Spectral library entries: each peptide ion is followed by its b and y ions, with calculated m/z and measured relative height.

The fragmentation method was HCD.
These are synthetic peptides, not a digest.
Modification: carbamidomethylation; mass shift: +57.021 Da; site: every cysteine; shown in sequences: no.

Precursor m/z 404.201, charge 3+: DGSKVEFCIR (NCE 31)
    173.056 10 = b_2
    175.119 58 = y_1
    224.620 2 = y_3++
    288.203 55 = y_2
    298.155 6 = y_4++
    448.234 100 = y_3
    476.258 4 = y_7++
    487.251 4 = b_5
    548.284 2 = y_9++
    595.302 56 = y_4
    616.294 13 = b_6
    724.345 48 = y_5
    823.413 39 = y_6

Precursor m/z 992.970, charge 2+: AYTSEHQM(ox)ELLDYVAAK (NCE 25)
    147.113 20 = y_1
    218.150 34 = y_2
    289.187 88 = y_3
    388.255 29 = y_4
    551.319 78 = y_5
    666.346 40 = y_6
    689.289 44 = b_6
    717.358 100 = y_12++
    779.430 19 = y_7
    781.880 10 = y_13++
    799.346 55 = b_13++
    817.348 47 = b_7
    825.396 61 = y_14++
    848.880 39 = b_14++
    875.919 93 = y_15++
    884.398 28 = b_15++
    892.514 19 = y_8
    919.917 10 = b_16++
    964.383 21 = b_8
    1021.556 17 = y_9
    1093.426 20 = b_9
    1168.592 29 = y_10
    1206.510 21 = b_10
    1296.650 30 = y_11
    1319.594 34 = b_11
    1433.709 8 = y_12
    1434.621 47 = b_12
    1597.684 10 = b_13
    1696.752 18 = b_14

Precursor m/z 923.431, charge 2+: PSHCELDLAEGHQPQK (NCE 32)
    147.113 2 = y_1
    275.171 8 = y_2
    322.151 11 = b_3
    372.224 100 = y_3
    482.182 9 = b_4
    500.283 8 = y_4
    611.224 14 = b_5
    637.342 6 = y_5
    673.793 5 = b_12++
    694.363 17 = y_6
    724.308 15 = b_6
    737.823 12 = b_13++
    762.859 4 = y_13++
    786.349 2 = b_14++
    823.406 13 = y_7
    831.389 28 = y_14++
    839.335 22 = b_7
    850.378 5 = b_15++
    874.905 12 = y_15++
    894.443 18 = y_8
    952.419 13 = b_8
    1007.527 16 = y_9
    1023.456 10 = b_9
    1122.554 15 = y_10
    1152.499 9 = b_10
    1209.521 5 = b_11
    1235.638 9 = y_11
    1346.579 11 = b_12
    1364.680 13 = y_12
    1474.638 22 = b_13
    1524.711 13 = y_13

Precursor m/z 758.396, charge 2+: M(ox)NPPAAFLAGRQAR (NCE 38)
    175.119 30 = y_1
    246.156 4 = y_2
    262.086 14 = b_2
    359.138 5 = b_3
    374.215 5 = y_3
    579.331 18 = y_11++
    587.337 4 = y_5
    627.857 100 = y_12++
    658.374 4 = y_6
    684.878 10 = y_13++
    771.458 3 = y_7
    989.564 5 = y_9
    1157.654 14 = y_11
    1254.707 4 = y_12

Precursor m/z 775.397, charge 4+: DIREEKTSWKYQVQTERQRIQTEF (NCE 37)
    166.086 6 = y_1
    229.118 4 = b_2
    385.219 3 = b_3
    436.727 4 = b_7++
    479.248 1 = y_11+++
    480.243 2 = b_8++
    514.262 4 = b_4
    539.294 6 = y_8++
    573.283 2 = b_9++
    637.319 10 = y_5
    643.305 11 = b_5
    652.010 3 = y_15+++
    654.339 3 = y_10++
    718.368 7 = y_11++
    718.862 6 = b_11++
    767.902 13 = y_12++
    771.400 18 = b_6
    782.891 2 = b_12++
    793.420 3 = y_6
    831.932 32 = y_13++
    832.426 23 = b_13++
    872.447 4 = b_7
    896.455 4 = b_14++
    905.456 5 = y_21+++
    913.463 100 = y_14++
    921.479 3 = y_7
    959.479 6 = b_8
    977.511 42 = y_15++
    978.500 11 = b_23+++
    1070.550 9 = y_16++
    1114.066 8 = y_17++
    1145.559 4 = b_9
    1164.590 4 = y_18++

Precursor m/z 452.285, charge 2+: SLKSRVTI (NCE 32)
    132.102 7 = y_1
    201.123 12 = b_2
    233.150 6 = y_2
    286.679 5 = b_5++
    336.214 2 = b_6++
    352.227 32 = y_6++
    386.737 5 = b_7++
    408.769 8 = y_7++
    416.250 1 = b_4
    488.319 4 = y_4
    572.352 8 = b_5
    575.351 69 = y_5
    671.420 3 = b_6
    703.446 100 = y_6
    772.468 2 = b_7
    816.530 2 = y_7